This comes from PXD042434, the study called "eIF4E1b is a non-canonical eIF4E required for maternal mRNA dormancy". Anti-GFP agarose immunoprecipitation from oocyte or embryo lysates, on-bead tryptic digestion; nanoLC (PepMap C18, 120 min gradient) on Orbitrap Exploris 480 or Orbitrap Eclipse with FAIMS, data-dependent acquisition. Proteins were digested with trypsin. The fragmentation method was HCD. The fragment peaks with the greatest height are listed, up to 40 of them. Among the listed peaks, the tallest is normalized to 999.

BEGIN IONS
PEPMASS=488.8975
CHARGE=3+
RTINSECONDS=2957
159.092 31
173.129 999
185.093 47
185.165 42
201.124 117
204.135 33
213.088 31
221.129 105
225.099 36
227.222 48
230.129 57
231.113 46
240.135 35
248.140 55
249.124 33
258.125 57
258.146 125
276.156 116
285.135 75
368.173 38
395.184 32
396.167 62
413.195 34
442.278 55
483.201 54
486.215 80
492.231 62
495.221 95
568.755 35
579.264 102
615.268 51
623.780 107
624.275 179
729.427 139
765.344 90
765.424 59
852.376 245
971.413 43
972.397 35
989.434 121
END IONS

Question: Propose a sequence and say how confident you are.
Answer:
#1 SLQFHSWSSEEK (almost certain)

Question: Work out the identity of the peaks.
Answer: immonium W at 159.09 | a2 at 173.13 | b2 at 201.12 | HS internal at 225.10 | y2-H2O at 258.15 | y2 at 276.16 | FH internal at 285.14 | QFH internal at 413.20 | y8-H2O(2+) at 486.22 | y4 at 492.23 | y8(2+) at 495.22 | y9(2+) at 568.76 | y5 at 579.26 | y10-H2O(2+) at 623.78 | y10-NH3(2+) at 624.28 | y6 at 765.34 | y7 at 852.38 | y8 at 989.43

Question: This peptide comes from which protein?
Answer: PDZ and LIM domain protein 2 (pdlim2, A0A8M3AVD9), residues 154 to 165.

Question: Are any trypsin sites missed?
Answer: No missed cleavages.

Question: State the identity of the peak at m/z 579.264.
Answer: The signal at m/z 579.264 is annotated y5: the last 5 residues (SSEEK), charge 1+.